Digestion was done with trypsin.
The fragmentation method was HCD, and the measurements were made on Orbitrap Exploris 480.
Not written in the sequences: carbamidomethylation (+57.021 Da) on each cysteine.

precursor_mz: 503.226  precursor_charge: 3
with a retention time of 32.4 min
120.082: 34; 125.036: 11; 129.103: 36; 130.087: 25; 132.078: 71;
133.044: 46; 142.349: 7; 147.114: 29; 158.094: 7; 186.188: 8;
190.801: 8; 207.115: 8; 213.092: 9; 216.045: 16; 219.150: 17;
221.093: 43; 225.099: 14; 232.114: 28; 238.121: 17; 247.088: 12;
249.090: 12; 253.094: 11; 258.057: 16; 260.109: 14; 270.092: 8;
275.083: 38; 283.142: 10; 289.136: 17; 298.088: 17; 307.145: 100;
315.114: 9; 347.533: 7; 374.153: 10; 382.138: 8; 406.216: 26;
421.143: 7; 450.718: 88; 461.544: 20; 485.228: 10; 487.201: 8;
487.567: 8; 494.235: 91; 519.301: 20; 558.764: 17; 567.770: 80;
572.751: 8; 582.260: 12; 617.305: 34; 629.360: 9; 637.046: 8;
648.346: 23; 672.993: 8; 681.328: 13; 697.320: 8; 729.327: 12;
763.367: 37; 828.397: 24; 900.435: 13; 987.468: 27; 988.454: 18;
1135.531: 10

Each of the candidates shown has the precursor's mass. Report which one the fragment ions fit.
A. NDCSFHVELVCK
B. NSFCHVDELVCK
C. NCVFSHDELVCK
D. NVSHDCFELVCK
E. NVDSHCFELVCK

It's C: NCVFSHDELVCK. The b and y ion matches total 6 for A, 7 for B, 15 for C, 6 for D and 6 for E.

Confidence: firm
Explained peaks: 307.145 is y2, 494.235 is y8 2+, 450.718 is y7 2+, 567.770 is y9 2+, 133.044 is Imm-C(cam), 275.083 is b2, 763.367 is y6, 129.103 is y1-H2O, 120.082 is Imm-F, 617.305 is y10 2+, 147.114 is y1, 232.114 is internal-CV-CO, 987.468 is y8, 406.216 is y3, 130.087 is y1-NH3, 648.346 is y5, 519.301 is y4, 558.764 is y9-H2O 2+, 289.136 is y2-H2O, 258.057 is b2-NH3, 225.099 is internal-SH, 260.109 is internal-CV, 900.435 is y7, 247.088 is a2, 253.094 is internal-HD, 485.228 is y8-H2O 2+, 374.153 is b3, 697.320 is y11 2+, 382.138 is internal-HDE, 487.201 is internal-FSHD